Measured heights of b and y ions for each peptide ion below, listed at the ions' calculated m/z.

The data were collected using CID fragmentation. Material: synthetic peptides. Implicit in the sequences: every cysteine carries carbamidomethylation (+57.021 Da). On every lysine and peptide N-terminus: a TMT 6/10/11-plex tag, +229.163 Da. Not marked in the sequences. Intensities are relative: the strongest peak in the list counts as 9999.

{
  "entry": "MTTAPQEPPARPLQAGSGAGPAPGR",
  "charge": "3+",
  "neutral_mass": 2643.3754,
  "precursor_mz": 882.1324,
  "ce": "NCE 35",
  "peaks": {"361.211": [200, "b1"], "462.258": [200, "b2"], "563.306": [500, "b3"], "634.343": [1300, "b4"], "682.363": [100, "y8"], "705.374": [300, "b11(2+)"], "826.417": [200, "y10"], "828.950": [9999, "y18(2+)"], "859.455": [300, "b6"], "897.454": [100, "y11"], "988.497": [2500, "b7"], "1006.027": [1700, "y21(2+)"], "1041.546": [400, "y22(2+)"], "1046.046": [100, "b19(2+)"], "1074.557": [300, "b20(2+)"], "1092.069": [500, "y23(2+)"], "1142.593": [1100, "y24(2+)"], "1158.602": [500, "b22(2+)"], "1235.649": [900, "y14"]}
}

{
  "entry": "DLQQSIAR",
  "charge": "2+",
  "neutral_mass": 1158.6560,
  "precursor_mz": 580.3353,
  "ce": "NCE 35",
  "peaks": {"175.119": [1800, "y1"], "246.156": [600, "y2"], "345.197": [7997, "b1"], "359.240": [500, "y3"], "446.272": [1600, "y4"], "458.281": [3200, "b2"], "574.331": [800, "y5"], "586.340": [3798, "b3"], "702.389": [2800, "y6"], "714.398": [3300, "b4"], "801.430": [5600, "b5"], "815.473": [9999, "y7"], "914.514": [4399, "b6"], "985.552": [5600, "b7"]}
}

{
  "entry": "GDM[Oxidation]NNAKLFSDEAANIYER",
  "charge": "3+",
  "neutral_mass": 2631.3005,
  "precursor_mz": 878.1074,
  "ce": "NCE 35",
  "peaks": {"402.219": [3999, "b2"], "659.863": [1999, "b8(2+)"], "733.397": [1999, "b9(2+)"], "834.427": [9999, "b11(2+)"], "836.426": [3999, "y7"], "965.469": [7997, "y8"], "1027.007": [1999, "b15(2+)"], "1080.496": [1999, "y9"], "1083.549": [3999, "b16(2+)"], "1116.052": [1999, "y17(2+)"], "1167.528": [1999, "y10"], "1229.602": [3999, "b18(2+)"], "1314.596": [1999, "y11"]}
}

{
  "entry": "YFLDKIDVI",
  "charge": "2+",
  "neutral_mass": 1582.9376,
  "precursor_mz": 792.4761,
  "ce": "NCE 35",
  "peaks": {"393.234": [300, "b1"], "540.302": [200, "b2"], "563.339": [400, "b5(2+)"], "619.881": [700, "b6(2+)"], "653.386": [200, "b3"], "677.395": [9999, "b7(2+)"], "726.929": [2099, "b8(2+)"], "768.413": [1600, "b4"], "816.539": [1200, "y5"], "931.566": [300, "y6"], "1044.650": [200, "y7"], "1191.719": [300, "y8"]}
}